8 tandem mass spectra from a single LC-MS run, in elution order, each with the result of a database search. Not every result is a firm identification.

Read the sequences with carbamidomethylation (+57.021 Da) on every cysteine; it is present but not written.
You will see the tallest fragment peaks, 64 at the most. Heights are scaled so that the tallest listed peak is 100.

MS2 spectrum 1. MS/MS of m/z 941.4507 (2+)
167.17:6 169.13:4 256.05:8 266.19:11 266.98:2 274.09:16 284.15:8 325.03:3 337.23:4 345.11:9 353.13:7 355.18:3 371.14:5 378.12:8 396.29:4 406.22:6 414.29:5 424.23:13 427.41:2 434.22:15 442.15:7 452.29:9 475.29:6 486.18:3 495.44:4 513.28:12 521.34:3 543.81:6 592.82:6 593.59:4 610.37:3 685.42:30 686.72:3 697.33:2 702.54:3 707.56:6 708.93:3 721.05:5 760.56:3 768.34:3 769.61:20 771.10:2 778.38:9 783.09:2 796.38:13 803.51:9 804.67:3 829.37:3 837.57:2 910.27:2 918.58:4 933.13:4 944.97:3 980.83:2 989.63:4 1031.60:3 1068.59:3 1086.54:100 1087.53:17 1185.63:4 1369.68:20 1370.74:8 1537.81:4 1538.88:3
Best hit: ASDAPAPSVPADTGAVQGDR (confidence 0.99)
Monoisotopic mass: 1880.8864 Da
Residues the ladder does not order: A1-D3, P10-A11, T13-V16, Q17-R20
Matched peaks:
256.05 b3-H2O
274.09 b3
345.11 b4
414.29 a5
424.23 b5-H2O
442.15 b5
475.29 y4
513.28 b6
543.81 y11 2+
610.37 b7
685.42 y14 2+ or y7-NH3
697.33 b8
721.05 y15 2+
768.34 a9
769.61 y16 2+
778.38 b9-H2O
796.38 b9
803.51 y8
804.67 y8 iso1
918.58 y9
1068.59 y11-H2O
1086.54 y11
1087.53 y11 iso1
1185.63 y12
1369.68 y14
1370.74 y14 iso1
1537.81 y16
1538.88 y16 iso1

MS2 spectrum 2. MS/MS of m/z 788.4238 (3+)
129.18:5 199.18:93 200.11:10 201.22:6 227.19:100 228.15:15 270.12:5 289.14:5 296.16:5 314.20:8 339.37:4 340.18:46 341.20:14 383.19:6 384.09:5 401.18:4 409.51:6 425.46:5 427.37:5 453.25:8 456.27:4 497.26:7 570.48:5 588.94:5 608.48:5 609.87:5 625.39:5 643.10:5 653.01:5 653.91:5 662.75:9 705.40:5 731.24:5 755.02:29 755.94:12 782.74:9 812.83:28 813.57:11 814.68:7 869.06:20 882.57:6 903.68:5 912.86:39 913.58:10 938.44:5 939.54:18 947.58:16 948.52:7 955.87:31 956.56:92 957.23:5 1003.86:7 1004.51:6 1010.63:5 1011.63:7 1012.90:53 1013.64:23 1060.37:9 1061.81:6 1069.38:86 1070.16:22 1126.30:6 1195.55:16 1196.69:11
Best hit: IIIISSIN(+0.98)GQKGQAGQTNYSAAK (confidence 0.85); or IIIISSINGQ(+0.98)KGQAGQTNYSAAK (confidence 0.10)
Localization is not certain.
Monoisotopic mass: 2362.2492 Da
Residues the ladder does not order: G9-Q10, G12-Q13, Q16-N18, Y19-S20, A21-K23
Matched peaks, assuming the first:
129.18 y1-H2O
199.18 a2
227.19 b2
270.12 y5 2+
289.14 y3
314.20 b6 2+
340.18 b3
453.25 b4
662.75 y13 2+
755.02 y15 2+
782.74 p-H2O 3+
812.83 y16 2+
869.06 y17 2+
882.57 y8
912.86 y18 2+ or b18 2+
939.54 y9
955.87 y19 2+
1010.63 y10
1012.90 y20 2+
1060.37 y21-H2O 2+ or y21-NH3 2+
1069.38 y21 2+
1195.55 y12
1196.69 y12 iso1

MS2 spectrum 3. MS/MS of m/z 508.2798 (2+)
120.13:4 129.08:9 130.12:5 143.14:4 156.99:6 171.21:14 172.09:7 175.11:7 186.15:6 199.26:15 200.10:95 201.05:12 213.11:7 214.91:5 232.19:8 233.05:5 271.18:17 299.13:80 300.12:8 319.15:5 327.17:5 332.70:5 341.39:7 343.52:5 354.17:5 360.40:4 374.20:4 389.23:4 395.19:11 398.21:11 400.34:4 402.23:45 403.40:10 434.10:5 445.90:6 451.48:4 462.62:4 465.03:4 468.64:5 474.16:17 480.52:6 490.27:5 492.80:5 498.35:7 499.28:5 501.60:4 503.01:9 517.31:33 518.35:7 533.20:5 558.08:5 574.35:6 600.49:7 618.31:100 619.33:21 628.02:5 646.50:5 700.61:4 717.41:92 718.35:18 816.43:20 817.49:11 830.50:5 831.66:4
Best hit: (+43.01)-GVVVTDGLGR (confidence 0.85)
Monoisotopic mass: 1014.5458 Da
Residues the ladder does not order: G1-V2, G7-L8
Matched peaks:
175.11 y1
200.10 b2
232.19 y2
271.18 a3
299.13 b3
327.17 y3-H2O
398.21 b4
402.23 y4
403.40 y4 iso1
517.31 y5
518.35 y5 iso1
618.31 y6
619.33 y6 iso1
717.41 y7
718.35 y7 iso1
816.43 y8
817.49 y8 iso1

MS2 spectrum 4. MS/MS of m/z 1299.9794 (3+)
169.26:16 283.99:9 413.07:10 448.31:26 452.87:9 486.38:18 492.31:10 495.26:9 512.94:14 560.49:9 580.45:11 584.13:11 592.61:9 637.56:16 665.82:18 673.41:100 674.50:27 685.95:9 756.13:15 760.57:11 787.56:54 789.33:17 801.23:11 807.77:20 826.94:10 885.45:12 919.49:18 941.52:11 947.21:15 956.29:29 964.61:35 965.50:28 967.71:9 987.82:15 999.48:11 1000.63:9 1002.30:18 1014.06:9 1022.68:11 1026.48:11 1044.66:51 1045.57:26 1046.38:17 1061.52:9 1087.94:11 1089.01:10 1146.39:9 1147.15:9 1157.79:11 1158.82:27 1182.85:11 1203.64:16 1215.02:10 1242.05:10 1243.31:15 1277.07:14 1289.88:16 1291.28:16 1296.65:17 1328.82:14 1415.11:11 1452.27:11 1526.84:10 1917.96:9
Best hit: AVDEAMNSGKPTLINAEIDPAAGSESGNIGSLNPQSTLK picked at isotope +1 (confidence 0.85)
Monoisotopic mass: 3895.9109 Da
Residues the ladder does not order: A1-V2, D3-A5, M6-D19, P20-E25, G27-N28, S31-L32, P34-Q35, S36-K39
Matched peaks:
448.31 y4
486.38 b5
673.41 y6
674.50 y6 iso1
787.56 y7
964.61 y20 2+
987.82 y9
1044.66 y10
1045.57 y10 iso1
1157.79 y11
1242.05 b25 2+
1243.31 y37 3+
1296.65 b13-H2O
1328.82 y13
1526.84 y15-H2O

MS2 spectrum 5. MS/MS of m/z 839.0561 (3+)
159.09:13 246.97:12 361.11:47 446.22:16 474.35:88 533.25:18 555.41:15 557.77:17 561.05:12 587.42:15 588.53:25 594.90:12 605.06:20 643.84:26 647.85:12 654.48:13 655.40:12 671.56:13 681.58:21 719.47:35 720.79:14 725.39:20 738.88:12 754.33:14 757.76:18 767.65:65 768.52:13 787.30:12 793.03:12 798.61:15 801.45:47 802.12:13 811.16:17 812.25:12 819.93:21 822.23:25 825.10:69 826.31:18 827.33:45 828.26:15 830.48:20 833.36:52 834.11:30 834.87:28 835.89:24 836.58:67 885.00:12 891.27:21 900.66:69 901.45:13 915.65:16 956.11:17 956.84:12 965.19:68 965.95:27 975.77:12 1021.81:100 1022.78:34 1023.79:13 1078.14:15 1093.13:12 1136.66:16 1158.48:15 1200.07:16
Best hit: (+43.01)-AMDILEEHGSVDLDEREATWR (confidence 0.85)
Monoisotopic mass: 2514.1445 Da
Residues the ladder does not order: A1-I4, S10-D12, L13-E17, A18-R21
Matched peaks:
159.09 imm W
361.11 y2 or b3
446.22 a4
474.35 b4 or y7 2+
533.25 y4
557.77 y14 3+
587.42 b5
588.53 y9 2+
643.84 y16 3+
681.58 y17 3+
719.47 y18 3+ or b19 3+
738.88 y12 2+
767.65 y13 2+
801.45 y20 3+ or y6-NH3
833.36 p-H2O 3+
900.66 y15 2+
965.19 y16 2+
1021.81 y17 2+
1078.14 b19 2+ or y18 2+
1158.48 y9-NH3

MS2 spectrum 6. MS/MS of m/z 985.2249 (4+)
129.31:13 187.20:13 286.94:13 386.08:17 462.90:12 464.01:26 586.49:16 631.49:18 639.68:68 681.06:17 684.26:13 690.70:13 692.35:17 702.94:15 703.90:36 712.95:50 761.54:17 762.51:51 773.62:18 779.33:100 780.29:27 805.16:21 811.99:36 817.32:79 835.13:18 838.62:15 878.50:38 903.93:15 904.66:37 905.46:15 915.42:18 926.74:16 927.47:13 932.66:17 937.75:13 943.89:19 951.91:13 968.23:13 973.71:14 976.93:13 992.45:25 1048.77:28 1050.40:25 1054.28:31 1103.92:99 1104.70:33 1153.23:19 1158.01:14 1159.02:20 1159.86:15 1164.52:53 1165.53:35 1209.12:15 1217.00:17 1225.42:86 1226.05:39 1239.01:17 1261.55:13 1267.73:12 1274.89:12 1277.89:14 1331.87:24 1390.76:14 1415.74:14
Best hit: VSNKDGDDSEVDYVVNAGNKVQDVLLN(+0.98)GNVSEVASMR (confidence 0.50); or VSNKDGDDSEVDYVVNAGNKVQDVLLNGN(+0.98)VSEVASMR (confidence 0.40)
Localization is not certain.
Matched peaks, assuming the first:
187.20 b2
631.49 b12 2+
692.35 y6
712.95 b13 2+
762.51 b14 2+
779.33 y7
780.29 y7 iso1
811.99 b15 2+
817.32 b23 3+
878.50 y8
904.66 b17 2+
992.45 y9
1054.28 b20 2+
1103.92 b21 2+
1164.52 y11
1165.53 y11 iso1
1225.42 b23 2+
1261.55 b12
1390.76 y13

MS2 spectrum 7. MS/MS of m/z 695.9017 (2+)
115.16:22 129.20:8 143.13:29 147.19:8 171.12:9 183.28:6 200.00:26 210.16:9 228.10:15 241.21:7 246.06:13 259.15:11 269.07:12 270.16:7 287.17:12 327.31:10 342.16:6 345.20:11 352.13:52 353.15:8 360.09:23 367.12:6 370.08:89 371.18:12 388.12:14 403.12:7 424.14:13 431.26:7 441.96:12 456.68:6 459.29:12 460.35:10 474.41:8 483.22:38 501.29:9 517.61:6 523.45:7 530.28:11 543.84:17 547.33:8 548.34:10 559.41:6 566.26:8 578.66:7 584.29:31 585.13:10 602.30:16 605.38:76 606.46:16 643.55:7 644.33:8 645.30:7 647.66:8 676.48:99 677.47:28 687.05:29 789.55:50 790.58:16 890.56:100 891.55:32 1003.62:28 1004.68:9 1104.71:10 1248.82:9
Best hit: (+43.01)-VGSTLTIAPYVVK (confidence 0.90)
Monoisotopic mass: 1389.7868 Da
Residues the ladder does not order: P9-Y10
Matched peaks:
115.16 a1
129.20 y1-H2O
143.13 b1
147.19 y1
200.00 b2
228.10 y2-H2O
246.06 y2
259.15 a3
269.07 b3-H2O
287.17 b3
327.31 y3-H2O
345.20 y3
370.08 b4-H2O
371.18 b4-H2O iso1
388.12 b4
483.22 b5-H2O
501.29 b5
584.29 b6-H2O
585.13 b6-H2O iso1
602.30 b6
605.38 y5
606.46 y5 iso1
676.48 y6
677.47 y6 iso1
687.05 p-H2O 2+
789.55 y7
790.58 y7 iso1
890.56 y8
891.55 y8 iso1
1003.62 y9
1004.68 y9 iso1
1104.71 y10
1248.82 y12

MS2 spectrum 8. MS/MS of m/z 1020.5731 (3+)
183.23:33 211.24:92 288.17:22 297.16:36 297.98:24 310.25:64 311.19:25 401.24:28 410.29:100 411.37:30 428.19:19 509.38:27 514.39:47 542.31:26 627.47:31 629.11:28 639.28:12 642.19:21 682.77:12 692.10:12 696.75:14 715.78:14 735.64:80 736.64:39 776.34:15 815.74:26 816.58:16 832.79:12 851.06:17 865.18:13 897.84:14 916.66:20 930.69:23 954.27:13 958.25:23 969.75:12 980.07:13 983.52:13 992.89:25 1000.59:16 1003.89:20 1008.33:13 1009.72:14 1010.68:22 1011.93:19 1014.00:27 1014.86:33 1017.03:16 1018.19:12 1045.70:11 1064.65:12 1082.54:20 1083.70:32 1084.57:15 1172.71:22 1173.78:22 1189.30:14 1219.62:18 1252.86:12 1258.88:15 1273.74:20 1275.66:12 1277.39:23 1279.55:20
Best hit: (+43.01)-GVPLVPSDKLPIDTDPVTGAQTTSILLLR (confidence 0.90)
Monoisotopic mass: 3058.6914 Da
Residues the ladder does not order: G1-P3, P6-D15, P16-V17, G19-Q21, L28-R29
Matched peaks:
288.17 y2
297.16 b3
401.24 y3
410.29 b4
411.37 b4 iso1
509.38 b5
514.39 y4
627.47 y5
735.64 y14 2+
916.66 y8
1014.86 p-H2O 3+
1172.71 y11
1173.78 b23 2+
1273.74 y12

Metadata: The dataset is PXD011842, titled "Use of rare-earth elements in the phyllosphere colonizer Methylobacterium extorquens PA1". The sample material stems from Methylorubrum extorquens PA1. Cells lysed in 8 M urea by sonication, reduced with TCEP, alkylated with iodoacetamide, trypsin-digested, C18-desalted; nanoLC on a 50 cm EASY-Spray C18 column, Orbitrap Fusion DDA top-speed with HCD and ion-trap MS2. Experimental condition: strain: PA1; material: bacterial cells; setting: in planta (Arabidopsis thaliana phyllosphere). Enzyme used for proteolysis: trypsin. The measurements used Orbitrap Fusion as the mass spectrometer and HCD for fragmentation. Fragment masses are of low resolution, good to about 0.5 m/z.